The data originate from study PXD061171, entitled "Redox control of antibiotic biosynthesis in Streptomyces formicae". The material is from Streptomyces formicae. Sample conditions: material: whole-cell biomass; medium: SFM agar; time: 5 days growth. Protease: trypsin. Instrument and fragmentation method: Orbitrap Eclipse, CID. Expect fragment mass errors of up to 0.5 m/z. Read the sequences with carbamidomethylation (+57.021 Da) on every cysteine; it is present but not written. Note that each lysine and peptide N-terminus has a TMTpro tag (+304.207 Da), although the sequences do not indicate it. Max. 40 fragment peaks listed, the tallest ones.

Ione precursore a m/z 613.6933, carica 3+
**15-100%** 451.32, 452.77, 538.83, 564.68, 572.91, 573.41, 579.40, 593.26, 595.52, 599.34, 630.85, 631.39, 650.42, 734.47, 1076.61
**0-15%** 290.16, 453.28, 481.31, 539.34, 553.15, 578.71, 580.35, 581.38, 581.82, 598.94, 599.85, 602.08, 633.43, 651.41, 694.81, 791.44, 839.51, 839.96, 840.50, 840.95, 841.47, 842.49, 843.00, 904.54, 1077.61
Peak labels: 290.16: y2 2+, 451.32: y1, 452.77: b6 2+, 481.31: b7 2+, 538.83: b8 2+, 553.15: y8 2+, 579.40: y2, 580.35: y2 isotope, 593.26: a3, 595.52: b9 2+, 630.85: b10 2+, 633.43: y3-NH3, 650.42: y3, 651.41: y3 isotope, 694.81: b11 2+, 734.47: b4, 791.44: b5, 904.54: b6, 1076.61: b8, 1077.61: b8 isotope
Candidates:
  VGCIGLGDIAQK | near certain
Elemental formula: C68[13C]14H141N17[15N]4O23S
Calculated monoisotopic mass: 1838.0581 Da
Explained intensity: 61%
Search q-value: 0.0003
Observed mass: 1838.058 Da
Order taken from the database: V1-I4